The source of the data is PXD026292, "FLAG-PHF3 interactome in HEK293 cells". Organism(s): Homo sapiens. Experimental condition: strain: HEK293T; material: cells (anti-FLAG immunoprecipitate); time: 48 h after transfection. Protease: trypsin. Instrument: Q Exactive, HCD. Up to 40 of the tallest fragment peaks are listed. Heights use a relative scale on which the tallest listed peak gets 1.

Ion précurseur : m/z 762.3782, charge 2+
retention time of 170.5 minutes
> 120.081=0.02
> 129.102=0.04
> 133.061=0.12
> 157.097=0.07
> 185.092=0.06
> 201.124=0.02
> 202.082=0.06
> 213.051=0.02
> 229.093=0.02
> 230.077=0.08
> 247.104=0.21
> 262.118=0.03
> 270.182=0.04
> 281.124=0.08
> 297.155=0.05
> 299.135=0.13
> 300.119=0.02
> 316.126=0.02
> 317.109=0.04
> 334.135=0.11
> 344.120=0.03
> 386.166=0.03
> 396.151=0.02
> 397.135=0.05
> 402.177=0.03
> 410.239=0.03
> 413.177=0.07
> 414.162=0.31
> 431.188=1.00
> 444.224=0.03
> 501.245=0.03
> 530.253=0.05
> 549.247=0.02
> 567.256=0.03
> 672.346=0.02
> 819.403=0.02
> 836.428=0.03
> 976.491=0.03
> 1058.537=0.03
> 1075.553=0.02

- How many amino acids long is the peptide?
  15 residues long.

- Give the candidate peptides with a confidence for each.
  GVLSAFNFGTVPSNN
Chance of being right: 99%

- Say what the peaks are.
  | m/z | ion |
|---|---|
| 133.061 | y1 |
| 247.104 | y2 |
| 334.135 | y3 |
| 431.188 | y4 |
| 530.253 | y5 |
| 157.097 | b2 |
| 270.182 | b3 |
| 836.428 | b8 |
| 229.093 | y2-H2O |
| 230.077 | y2-NH3 |
| 316.126 | y3-H2O |
| 317.109 | y3-NH3 |
| 413.177 | y4-H2O |
| 414.162 | y4-NH3 |
| 410.239 | b5-H2O |
| 819.403 | b8-NH3 |
| 976.491 | b10-H2O |
| 1075.553 | b11-H2O |
| 129.102 | a2 |
| 185.092 | int(PS) |
| 201.124 | int(LS) |
| 202.082 | int(SN) |
| 262.118 | int(FN) |
| 281.124 | int(PSN-H2O) |
| 299.135 | int(PSN) |
| 120.081 | imm F |

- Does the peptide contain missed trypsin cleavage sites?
  None were missed.

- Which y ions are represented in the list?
  y1, y2, y3, y4 and y5.

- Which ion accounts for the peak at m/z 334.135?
  That's y3 at m/z 334.135, in other words the last 3 residues (SNN), charge 1+.